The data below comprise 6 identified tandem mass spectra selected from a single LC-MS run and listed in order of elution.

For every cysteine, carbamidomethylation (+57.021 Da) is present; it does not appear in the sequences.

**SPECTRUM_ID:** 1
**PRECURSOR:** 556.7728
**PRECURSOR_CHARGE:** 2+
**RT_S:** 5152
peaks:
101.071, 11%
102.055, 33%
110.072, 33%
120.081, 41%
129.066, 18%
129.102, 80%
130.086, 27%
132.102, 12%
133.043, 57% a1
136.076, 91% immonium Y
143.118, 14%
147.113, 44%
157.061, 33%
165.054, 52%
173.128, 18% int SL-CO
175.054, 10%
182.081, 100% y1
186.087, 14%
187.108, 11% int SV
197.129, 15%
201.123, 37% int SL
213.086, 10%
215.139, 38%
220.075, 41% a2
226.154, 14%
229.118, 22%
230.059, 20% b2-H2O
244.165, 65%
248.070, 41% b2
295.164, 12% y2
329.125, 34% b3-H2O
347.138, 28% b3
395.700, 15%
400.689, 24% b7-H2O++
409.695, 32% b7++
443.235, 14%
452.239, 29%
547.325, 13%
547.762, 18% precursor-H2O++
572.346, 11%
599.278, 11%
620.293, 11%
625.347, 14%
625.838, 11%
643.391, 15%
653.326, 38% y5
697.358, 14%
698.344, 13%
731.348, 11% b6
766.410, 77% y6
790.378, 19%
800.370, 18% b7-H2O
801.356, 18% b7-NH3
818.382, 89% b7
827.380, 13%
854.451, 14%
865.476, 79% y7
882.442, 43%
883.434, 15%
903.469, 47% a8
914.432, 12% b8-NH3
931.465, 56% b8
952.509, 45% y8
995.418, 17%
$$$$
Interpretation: CSVIRDSLY (0.99)
PTMs: only the fixed ones | Monoisotopic mass: 1111.5332 Da | Matched intensity: 55%

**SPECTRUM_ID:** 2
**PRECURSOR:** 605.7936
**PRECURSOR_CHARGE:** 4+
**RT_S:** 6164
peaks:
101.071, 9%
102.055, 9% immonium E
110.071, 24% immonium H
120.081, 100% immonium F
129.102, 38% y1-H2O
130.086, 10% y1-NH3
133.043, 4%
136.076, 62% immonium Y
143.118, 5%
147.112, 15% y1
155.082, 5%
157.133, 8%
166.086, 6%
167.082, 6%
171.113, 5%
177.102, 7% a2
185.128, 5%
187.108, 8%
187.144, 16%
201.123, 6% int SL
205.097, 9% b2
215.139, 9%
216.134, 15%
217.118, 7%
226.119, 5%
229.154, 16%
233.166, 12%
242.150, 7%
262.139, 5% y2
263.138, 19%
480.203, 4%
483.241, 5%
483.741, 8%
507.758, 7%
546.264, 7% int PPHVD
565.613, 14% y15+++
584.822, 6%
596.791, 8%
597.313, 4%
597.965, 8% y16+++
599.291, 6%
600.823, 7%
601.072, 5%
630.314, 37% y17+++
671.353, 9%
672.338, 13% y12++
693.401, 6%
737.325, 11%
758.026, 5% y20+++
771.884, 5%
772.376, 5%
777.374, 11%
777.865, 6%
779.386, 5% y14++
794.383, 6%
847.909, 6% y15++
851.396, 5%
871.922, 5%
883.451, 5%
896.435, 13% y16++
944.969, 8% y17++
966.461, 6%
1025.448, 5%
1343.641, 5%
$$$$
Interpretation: FGYYPPHVDPEYAGRASLHDK picked at isotope +1 (0.90)
PTMs: none | Monoisotopic mass: 2418.1393 Da | Matched intensity: 56%

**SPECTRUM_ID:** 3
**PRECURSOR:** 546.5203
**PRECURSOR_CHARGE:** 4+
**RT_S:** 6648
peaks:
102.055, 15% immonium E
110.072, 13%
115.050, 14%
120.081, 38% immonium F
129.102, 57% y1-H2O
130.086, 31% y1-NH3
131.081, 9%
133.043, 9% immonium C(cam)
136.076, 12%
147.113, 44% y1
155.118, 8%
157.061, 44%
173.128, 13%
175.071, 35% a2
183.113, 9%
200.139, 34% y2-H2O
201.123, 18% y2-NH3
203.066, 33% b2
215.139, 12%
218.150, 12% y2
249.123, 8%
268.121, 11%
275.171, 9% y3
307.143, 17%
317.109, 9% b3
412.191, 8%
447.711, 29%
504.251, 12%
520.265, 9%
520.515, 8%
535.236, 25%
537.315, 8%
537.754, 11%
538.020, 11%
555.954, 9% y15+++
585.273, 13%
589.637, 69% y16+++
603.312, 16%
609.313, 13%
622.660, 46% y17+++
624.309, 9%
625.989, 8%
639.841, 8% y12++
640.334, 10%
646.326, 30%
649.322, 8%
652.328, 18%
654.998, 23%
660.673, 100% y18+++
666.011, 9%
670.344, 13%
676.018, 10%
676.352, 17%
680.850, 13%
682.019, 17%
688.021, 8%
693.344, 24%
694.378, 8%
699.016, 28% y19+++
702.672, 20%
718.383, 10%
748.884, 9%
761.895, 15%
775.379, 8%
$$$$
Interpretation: SDNVTRACSFIREAATQGAK picked at isotope +1 (0.95)
PTMs: only the fixed ones | Monoisotopic mass: 2181.0597 Da | Matched intensity: 49%

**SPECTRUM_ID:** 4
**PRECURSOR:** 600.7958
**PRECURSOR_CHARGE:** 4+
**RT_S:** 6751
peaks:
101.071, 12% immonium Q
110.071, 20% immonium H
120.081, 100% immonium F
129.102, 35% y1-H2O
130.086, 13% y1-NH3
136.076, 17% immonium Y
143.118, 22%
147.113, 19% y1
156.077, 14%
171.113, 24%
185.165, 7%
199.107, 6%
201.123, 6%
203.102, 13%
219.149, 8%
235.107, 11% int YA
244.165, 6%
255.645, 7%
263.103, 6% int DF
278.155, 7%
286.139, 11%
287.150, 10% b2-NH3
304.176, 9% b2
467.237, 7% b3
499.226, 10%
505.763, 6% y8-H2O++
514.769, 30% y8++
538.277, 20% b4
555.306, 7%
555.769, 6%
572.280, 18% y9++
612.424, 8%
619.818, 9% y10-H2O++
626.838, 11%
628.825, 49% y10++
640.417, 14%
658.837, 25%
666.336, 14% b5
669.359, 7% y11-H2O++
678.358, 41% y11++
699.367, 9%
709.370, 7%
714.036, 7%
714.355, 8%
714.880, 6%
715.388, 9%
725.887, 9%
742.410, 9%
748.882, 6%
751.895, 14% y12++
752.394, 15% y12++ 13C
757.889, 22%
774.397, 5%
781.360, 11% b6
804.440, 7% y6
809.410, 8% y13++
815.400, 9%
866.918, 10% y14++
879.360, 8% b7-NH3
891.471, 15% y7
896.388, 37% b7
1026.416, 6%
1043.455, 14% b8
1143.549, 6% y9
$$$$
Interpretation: FRYAQDDFVLDHSECRVLK picked at isotope +2 (0.99)
PTMs: only the fixed ones | Monoisotopic mass: 2397.1536 Da | Matched intensity: 65%

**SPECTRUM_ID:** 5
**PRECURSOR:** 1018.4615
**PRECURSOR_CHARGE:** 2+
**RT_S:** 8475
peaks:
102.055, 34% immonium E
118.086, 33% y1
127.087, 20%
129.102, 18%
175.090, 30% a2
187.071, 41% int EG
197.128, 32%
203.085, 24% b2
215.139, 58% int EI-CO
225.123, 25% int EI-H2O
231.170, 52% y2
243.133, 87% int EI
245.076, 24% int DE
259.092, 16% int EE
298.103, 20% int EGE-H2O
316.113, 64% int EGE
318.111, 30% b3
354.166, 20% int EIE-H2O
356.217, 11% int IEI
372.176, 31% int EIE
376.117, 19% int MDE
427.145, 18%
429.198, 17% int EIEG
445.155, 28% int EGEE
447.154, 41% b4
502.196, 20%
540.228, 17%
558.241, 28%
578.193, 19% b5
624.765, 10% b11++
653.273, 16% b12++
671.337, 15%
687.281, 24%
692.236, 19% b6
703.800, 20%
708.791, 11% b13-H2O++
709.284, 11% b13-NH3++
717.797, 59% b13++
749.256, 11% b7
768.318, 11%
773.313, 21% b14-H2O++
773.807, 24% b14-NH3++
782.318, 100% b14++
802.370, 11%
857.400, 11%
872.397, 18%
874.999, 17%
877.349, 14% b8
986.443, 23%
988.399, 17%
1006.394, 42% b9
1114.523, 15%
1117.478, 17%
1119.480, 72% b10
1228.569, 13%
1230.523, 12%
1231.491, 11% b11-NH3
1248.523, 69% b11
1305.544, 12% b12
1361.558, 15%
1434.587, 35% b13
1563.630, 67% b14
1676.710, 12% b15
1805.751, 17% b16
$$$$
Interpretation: AMDEMNGKEIEGEEIEIV (0.99)
PTMs: none | Monoisotopic mass: 2034.9126 Da | Matched intensity: 78%

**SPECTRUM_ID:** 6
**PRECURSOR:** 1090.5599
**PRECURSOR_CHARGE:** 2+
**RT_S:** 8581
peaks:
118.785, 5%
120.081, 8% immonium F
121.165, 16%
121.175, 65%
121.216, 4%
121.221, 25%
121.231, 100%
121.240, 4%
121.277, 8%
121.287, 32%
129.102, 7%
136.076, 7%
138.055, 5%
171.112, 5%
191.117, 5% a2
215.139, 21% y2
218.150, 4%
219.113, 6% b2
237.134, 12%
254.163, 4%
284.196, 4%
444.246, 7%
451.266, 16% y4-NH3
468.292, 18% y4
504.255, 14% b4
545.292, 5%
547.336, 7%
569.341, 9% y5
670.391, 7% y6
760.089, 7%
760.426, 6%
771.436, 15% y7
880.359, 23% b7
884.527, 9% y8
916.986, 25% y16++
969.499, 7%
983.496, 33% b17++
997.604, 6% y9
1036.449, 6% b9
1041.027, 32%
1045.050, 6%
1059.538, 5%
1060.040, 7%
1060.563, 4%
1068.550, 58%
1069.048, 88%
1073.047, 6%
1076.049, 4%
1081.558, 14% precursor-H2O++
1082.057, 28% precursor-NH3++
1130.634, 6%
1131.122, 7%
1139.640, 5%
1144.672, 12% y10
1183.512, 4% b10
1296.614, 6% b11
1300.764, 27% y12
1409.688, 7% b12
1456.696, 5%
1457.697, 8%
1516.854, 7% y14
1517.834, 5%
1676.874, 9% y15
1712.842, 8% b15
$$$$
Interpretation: AFERCSEGVFLLTTTPRPV (0.99)
PTMs: only the fixed ones | Monoisotopic mass: 2179.1096 Da | Matched intensity: 37%

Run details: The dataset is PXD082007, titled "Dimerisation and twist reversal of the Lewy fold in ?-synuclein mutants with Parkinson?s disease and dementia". This one is from Homo sapiens. Sarkosyl-insoluble pellets dissolved in hexafluoroisopropanol, dried, reduced/alkylated in urea, digested with Lys-C then trypsin, desalted on C18/Poros R3 stage tips; label-free LC-MS/MS on Q Exactive Plus Orbitrap. Conditions of this sample: material: brain; extract: sarkosyl-insoluble fraction; method: label-free LC-MS/MS, Q Exactive Plus. The protein sample was treated with trypsin for digestion. MS2 fragmentation method: HCD.